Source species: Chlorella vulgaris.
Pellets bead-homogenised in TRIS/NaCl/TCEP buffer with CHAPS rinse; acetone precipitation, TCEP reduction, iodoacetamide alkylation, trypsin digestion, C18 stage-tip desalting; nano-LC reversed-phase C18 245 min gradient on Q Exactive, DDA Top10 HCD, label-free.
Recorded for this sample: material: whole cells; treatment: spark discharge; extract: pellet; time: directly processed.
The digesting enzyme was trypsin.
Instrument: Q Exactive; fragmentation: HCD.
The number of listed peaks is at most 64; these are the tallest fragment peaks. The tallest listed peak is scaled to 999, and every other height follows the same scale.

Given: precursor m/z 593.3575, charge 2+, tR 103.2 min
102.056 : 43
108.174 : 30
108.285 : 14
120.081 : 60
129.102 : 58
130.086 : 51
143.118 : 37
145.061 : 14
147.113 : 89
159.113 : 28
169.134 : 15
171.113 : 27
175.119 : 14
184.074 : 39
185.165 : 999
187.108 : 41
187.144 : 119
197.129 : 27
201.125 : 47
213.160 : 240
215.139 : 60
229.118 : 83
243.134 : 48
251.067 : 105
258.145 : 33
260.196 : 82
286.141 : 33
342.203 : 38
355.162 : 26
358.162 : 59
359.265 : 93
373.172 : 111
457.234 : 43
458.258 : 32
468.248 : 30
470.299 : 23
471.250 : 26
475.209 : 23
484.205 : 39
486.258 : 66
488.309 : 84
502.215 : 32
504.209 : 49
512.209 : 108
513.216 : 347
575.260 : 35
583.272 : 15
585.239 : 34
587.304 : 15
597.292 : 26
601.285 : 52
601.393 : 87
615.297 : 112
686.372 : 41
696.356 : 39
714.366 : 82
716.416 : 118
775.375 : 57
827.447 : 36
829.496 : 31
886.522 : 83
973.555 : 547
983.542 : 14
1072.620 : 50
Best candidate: LVSGLDIEVLK (prob. 99%)
Calculated monoisotopic mass: 1184.7016 Da; Mass error: -1.0 ppm; Matched intensity: 66%; Protein: Sedoheptulose-1,7-bisphosphatase, chloroplastic (D9Q98_005810, A0A9D4Z0Y1); Residues the ladder does not order: none
Ions assigned: 102.056 -> imm(E); 129.102 -> y1-H2O; 130.086 -> y1-NH3; 143.118 -> int GL-CO; 145.061 -> int SG; 147.113 -> y1; 159.113 -> int VS-CO; 171.113 -> int GL; 185.165 -> a2; 187.108 -> int VS; 201.125 -> int LD-CO; 213.160 -> b2; 215.139 -> int IE-CO; 229.118 -> int LD; 243.134 -> int IE; 258.145 -> int SGL; 260.196 -> y2; 286.141 -> int GLD; 342.203 -> int LDI; 358.162 -> int DIE; 359.265 -> y3; 373.172 -> int SGLD; 470.299 -> b5; 488.309 -> y4; 601.393 -> y5; 716.416 -> y6; 827.447 -> b8; 829.496 -> y7; 886.522 -> y8; 973.555 -> y9; 1072.620 -> y10